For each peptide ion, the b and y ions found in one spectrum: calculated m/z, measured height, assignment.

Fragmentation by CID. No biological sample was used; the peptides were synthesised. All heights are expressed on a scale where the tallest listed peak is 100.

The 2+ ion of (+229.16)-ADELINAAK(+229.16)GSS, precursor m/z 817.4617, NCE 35
  Peak: 692.9136 / 100 b9++
  Peak: 764.9404 / 71 b11++
  Peak: 416.2343 / 68 b2+
  Peak: 863.4784 / 57 y7+
  Peak: 658.3609 / 53 b4+
  Peak: 771.4450 / 48 b5+
  Peak: 545.2769 / 46 b3+
  Peak: 1218.6891 / 41 y10+
  Peak: 721.4244 / 37 b10++
  Peak: 678.3984 / 36 y5+
  Peak: 976.5625 / 33 y8+
  Peak: 607.3613 / 28 y4+
  Peak: 885.4879 / 27 b6+
  Peak: 749.4355 / 26 y6+
  Peak: 956.5250 / 26 b7+
  Peak: 1089.6465 / 25 y9+
  Peak: 1027.5621 / 21 b8+
  Peak: 1333.7161 / 12 y11+
  Peak: 301.2073 / 9 b1+
  Peak: 667.3617 / 2 y11++
  Peak: 1441.8416 / 1 b10+

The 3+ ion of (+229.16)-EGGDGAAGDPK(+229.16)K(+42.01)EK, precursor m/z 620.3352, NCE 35
  Peak: 450.7894 / 100 y5++
  Peak: 959.4268 / 38 b9+
  Peak: 588.2827 / 35 b4+
  Peak: 856.9464 / 10 b13++
  Peak: 636.3615 / 9 y10++
  Peak: 716.3412 / 8 b6+
  Peak: 572.3322 / 5 y8++
  Peak: 792.4251 / 5 b12++
  Peak: 536.8137 / 4 y7++
  Peak: 787.3784 / 4 b7+
  Peak: 900.5716 / 4 y5+
  Peak: 446.2609 / 3 y3+
  Peak: 645.3041 / 3 b5+
  Peak: 844.3998 / 3 b8+
  Peak: 359.2128 / 2 b1+
  Peak: 508.3029 / 2 y6++
  Peak: 607.8508 / 2 y9++
  Peak: 693.8749 / 2 y11++
  Peak: 707.3724 / 2 b11++
  Peak: 750.8964 / 2 y13++
  Peak: 276.1554 / 1 y2+
  Peak: 402.2631 / 1 y4++
  Peak: 473.2557 / 1 b3+
  Peak: 1015.5985 / 1 y6+

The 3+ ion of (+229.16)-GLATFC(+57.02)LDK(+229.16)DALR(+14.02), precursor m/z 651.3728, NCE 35
  Peak: 790.4313 / 100 b10++
  Peak: 882.4919 / 40 b12++
  Peak: 423.2740 / 39 y5++
  Peak: 825.9499 / 39 b11++
  Peak: 373.2558 / 32 y3+
  Peak: 1107.5706 / 19 b8+
  Peak: 776.9214 / 13 y11++
  Peak: 572.3605 / 10 b4+
  Peak: 741.4028 / 10 y10++
  Peak: 732.9179 / 9 b9++
  Peak: 617.3448 / 8 y8++
  Peak: 471.3128 / 7 b3+
  Peak: 719.4290 / 7 b5+
  Peak: 833.4634 / 7 y12++
  Peak: 400.2757 / 5 b2+
  Peak: 537.3295 / 5 y7++
  Peak: 879.4596 / 5 b6+
  Peak: 189.1346 / 4 y1+
  Peak: 480.7874 / 4 y6++
  Peak: 960.5676 / 4 y6+
  Peak: 488.2827 / 3 y4+
  Peak: 690.8790 / 3 y9++
  Peak: 845.5406 / 3 y5+
  Peak: 1073.6516 / 3 y7+
  Peak: 287.1917 / 2 b1+
  Peak: 302.2187 / 2 y2+
  Peak: 992.5436 / 2 b7+

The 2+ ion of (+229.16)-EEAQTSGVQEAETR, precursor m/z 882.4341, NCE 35
  Peak: 1077.5171 / 100 y10+
  Peak: 1031.5206 / 84 b8+
  Peak: 1276.6128 / 84 y12+
  Peak: 488.2554 / 82 b2+
  Peak: 687.3511 / 79 b4+
  Peak: 1288.6218 / 68 b10+
  Peak: 559.2925 / 66 b3+
  Peak: 788.3987 / 64 b5+
  Peak: 1488.7015 / 62 b12+
  Peak: 976.4694 / 57 y9+
  Peak: 932.4523 / 53 b7+
  Peak: 476.2463 / 50 y4+
  Peak: 1405.6554 / 49 y13+
  Peak: 1205.5757 / 46 y11+
  Peak: 359.2128 / 44 b1+
  Peak: 276.1666 / 39 y2+
  Peak: 733.3475 / 37 y6+
  Peak: 832.4159 / 31 y7+
  Peak: 889.4374 / 31 y8+
  Peak: 1159.5792 / 31 b9+
  Peak: 605.2889 / 22 y5+
  Peak: 1359.6589 / 21 b11+
  Peak: 1589.7493 / 21 b13+
  Peak: 488.7383 / 19 y9++
  Peak: 638.8101 / 18 y12++
  Peak: 703.3313 / 12 y13++
  Peak: 875.4308 / 7 b6+
  Peak: 445.2223 / 6 y8++
  Peak: 539.2622 / 6 y10++
  Peak: 405.2092 / 5 y3+
  Peak: 603.2914 / 4 y11++
  Peak: 416.7116 / 1 y7++